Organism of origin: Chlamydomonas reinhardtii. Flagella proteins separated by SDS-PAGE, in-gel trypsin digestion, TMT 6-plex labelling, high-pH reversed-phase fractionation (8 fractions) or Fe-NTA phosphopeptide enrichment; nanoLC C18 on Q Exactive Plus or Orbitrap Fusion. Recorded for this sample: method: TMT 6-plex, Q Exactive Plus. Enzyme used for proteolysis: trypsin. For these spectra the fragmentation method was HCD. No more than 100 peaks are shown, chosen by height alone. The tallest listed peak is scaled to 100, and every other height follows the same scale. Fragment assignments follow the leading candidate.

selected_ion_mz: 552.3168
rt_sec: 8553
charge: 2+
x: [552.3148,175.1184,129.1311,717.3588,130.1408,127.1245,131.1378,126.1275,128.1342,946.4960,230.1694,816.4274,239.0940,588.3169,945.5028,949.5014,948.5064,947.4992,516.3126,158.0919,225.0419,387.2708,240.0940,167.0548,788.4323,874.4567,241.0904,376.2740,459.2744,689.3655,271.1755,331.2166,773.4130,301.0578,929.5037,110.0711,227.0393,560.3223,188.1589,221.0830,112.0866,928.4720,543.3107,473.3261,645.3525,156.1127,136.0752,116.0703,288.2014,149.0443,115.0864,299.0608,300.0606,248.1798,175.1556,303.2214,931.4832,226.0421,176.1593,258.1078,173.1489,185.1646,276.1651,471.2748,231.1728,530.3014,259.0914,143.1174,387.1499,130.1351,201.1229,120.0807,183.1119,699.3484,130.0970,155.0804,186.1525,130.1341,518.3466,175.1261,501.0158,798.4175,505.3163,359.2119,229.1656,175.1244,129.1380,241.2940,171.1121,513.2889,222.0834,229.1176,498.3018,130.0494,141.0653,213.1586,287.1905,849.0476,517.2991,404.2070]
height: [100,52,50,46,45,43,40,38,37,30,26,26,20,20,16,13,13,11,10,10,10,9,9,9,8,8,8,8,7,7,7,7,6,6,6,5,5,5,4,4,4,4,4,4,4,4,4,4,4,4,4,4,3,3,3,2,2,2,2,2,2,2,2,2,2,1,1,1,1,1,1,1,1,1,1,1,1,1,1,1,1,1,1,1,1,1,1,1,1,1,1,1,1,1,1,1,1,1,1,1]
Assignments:
175.1184 → y1 +R
288.2014 → y2 +I
387.2708 → y3 +V
516.3126 → y4 +E
645.3525 → y5 +E
773.4130 → y6 +Q
331.2166 → b1 +[TMT6plex]-T
459.2744 → b2 +Q
588.3169 → b3 +E
717.3588 → b4 +E
816.4274 → b5 +V
929.5037 → b6 +I
158.0919 → y1-17
271.1755 → y2-17
498.3018 → y4-18
699.3484 → b4-18
798.4175 → b5-18
303.2214 → a1
560.3223 → a3
689.3655 → a4
788.4323 → a5
543.3107 → p-18^2+
552.3148 → p^2+
185.1646 → internal-VI-28
201.1229 → internal-EV-28
213.1586 → internal-VI
229.1176 → internal-EV
258.1078 → internal-QE
259.0914 → internal-EE
387.1499 → internal-QEE
112.0866 → imm R-17
230.1694 → whole tag
126.1275 → tag reporter
127.1245 → tag reporter
128.1342 → tag reporter
129.1311 → tag reporter
129.1380 → tag reporter
130.1341 → tag reporter
130.1351 → tag reporter
130.1408 → tag reporter
131.1378 → tag reporter
231.1728 → whole tag isotope
Interpretation: [TMT6plex]-TQEEVIR [firm]
Calculated monoisotopic mass: 1102.6185 Da
Mass error: +0.5 ppm
Share of listed intensity explained: 71%
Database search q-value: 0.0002
Order not fixed by the main ion series: none